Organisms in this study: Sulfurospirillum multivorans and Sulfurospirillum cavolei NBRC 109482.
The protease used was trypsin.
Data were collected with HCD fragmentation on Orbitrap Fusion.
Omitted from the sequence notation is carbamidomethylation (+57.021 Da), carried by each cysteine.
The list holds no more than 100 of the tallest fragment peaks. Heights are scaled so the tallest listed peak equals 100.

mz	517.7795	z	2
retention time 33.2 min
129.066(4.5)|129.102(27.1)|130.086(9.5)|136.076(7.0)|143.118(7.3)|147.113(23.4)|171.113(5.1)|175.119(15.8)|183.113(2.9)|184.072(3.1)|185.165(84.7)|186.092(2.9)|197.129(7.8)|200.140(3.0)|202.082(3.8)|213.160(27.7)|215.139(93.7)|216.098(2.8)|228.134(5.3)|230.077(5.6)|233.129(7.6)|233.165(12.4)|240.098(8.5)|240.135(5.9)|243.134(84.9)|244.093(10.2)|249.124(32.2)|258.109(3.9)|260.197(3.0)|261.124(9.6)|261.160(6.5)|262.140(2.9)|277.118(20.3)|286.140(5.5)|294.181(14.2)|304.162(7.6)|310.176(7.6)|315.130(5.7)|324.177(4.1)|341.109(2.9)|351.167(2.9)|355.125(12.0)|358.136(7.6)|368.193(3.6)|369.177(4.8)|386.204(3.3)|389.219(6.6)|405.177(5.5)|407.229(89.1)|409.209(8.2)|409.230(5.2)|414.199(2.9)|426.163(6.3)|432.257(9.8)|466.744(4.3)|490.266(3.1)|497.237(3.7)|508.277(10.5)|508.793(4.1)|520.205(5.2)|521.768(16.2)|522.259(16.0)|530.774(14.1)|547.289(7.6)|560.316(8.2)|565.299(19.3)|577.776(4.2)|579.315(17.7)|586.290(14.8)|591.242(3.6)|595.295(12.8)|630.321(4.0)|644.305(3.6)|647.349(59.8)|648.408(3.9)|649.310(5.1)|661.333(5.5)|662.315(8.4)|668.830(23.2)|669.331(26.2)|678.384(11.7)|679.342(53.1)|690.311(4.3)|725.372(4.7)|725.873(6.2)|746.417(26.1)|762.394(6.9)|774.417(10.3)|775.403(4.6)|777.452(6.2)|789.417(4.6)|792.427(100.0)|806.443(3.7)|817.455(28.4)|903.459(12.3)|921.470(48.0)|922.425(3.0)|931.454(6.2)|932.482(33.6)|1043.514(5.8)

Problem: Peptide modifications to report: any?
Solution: No, none to report.

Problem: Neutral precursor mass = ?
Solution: Mass (neutral) 1033.544 Da, computed as (m/z − 1.00728) × 2.

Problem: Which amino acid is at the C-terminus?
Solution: K, lysine.

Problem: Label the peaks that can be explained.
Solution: {"y1": 147.113, "y2": 310.176, "y3": 407.229, "y4": 508.277, "y5": 565.299, "y6": 679.342, "y7": 792.427, "y8": 921.470, "b2": 243.134, "y1-18": 129.102, "y1-17": 130.086, "y3-18": 389.219, "y4-18": 490.266, "y5-18": 547.289, "y6-18": 661.333, "y6-17": 662.315, "y7-18": 774.417, "y7-17": 775.403, "y8-18": 903.459, "a2": 215.139, "internal IN-28": 200.140, "internal IN": 228.134, "internal PY-28": 233.129, "internal PY": 261.124, "internal INGT": 386.204, "internal EING": 414.199, "imm(Y)": 136.076}

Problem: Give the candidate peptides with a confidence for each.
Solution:
#1 IEINGTPYK 0.99

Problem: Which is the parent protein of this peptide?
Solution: Elongation factor P (efp, A0AA86DZ52, Sulfurospirillum multivorans), residues 15 to 23.

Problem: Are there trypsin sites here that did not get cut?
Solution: Missed cleavages: none.